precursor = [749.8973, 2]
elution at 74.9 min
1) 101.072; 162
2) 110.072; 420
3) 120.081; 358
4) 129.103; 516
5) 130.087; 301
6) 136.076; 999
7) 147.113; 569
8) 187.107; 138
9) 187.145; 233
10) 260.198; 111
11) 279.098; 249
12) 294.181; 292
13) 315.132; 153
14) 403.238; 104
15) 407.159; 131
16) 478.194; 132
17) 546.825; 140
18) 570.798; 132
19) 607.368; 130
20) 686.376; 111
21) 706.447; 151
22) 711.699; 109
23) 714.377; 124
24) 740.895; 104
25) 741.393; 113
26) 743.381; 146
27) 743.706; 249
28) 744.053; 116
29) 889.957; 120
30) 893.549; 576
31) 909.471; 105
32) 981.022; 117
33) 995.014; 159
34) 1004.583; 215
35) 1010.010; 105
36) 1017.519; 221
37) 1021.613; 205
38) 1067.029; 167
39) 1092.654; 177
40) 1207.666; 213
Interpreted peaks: y(1) = 147.113, y(2) = 294.181, y(8) = 893.549, y(9) = 1021.613, y(10) = 1092.654, y(10)(2+) = 546.825, y(11) = 1207.666, b(4) = 407.159, b(5) = 478.194, y(1)-18 = 129.103, y(1)-17 = 130.087, y(9)-17 = 1004.583, a(2) = 101.072, p-18(2+) = 740.895, p-17(2+) = 741.393, internal-YD = 279.098, internal-DAQ = 315.132, immonium F = 120.081, immonium Y = 136.076
Best candidate: GAYDAQGTLSKIFK - fairly high
Modifications: none | Precursor mass error: -1.8 ppm | Explained intensity: 63% | Cleavages seen: 6 of 13 | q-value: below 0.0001 | Neutral mass: 1497.780 Da | Order taken from the database: G1-Y3, G7-I12

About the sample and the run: The sample under study is from Mus musculus. Proteins were subjected to digestion with trypsin. Tandem mass spectra were obtained on Q Exactive HF by means of HCD fragmentation.